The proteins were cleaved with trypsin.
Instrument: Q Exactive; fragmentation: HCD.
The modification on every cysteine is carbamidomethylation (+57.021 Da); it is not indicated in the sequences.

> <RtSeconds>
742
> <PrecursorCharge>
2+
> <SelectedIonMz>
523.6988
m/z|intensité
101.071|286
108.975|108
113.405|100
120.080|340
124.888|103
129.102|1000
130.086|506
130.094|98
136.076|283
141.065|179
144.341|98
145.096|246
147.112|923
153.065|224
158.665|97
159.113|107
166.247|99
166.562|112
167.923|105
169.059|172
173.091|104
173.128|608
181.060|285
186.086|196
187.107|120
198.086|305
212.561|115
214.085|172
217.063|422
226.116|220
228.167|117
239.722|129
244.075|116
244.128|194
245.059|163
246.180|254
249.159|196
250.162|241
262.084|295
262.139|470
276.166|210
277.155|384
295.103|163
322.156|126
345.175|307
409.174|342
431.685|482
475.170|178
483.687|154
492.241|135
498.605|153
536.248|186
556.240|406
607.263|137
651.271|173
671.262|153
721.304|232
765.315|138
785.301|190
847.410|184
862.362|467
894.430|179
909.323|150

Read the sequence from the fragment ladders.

Precursor record: m/z 523.6988 | charge 2+ | neutral mass 1045.383 Da.

Reading from the C-terminal end, the y series starts at water plus a proton (19.018):
y1 147.112: +128.094 = K
y2 262.139: +115.027 = D
y3 409.174: +147.035 = M(+15.99)
y4 556.240: +147.066 = F
y5 671.262: +115.022 = D
y6 785.301: +114.039 = N
Delta (MH+ - last y): 261.09 = a gap (could be C(+57.02) + T, or M(+15.99) + N, in either order)

Sequence with mass gaps: (261.09 Da)NDFM[Oxidation]DK.

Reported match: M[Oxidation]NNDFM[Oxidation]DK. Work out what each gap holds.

261.09: M[Oxidation]N, 261.078 by calculation
Total: 1045.384 Da calculated, 1045.383 Da from the precursor.

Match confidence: confident
Interpreted peaks:
120.080: F immonium
129.102: y1-H2O
130.086: y1-NH3
147.112: y1
198.086: b2-CH4SO
244.075: b2-H2O
244.128: y2-H2O
245.059: b2-NH3
262.084: b2
262.139: y2
345.175: y3-CH4SO
409.174: y3
492.241: y4-CH4SO
556.240: y4
671.262: y5
785.301: y6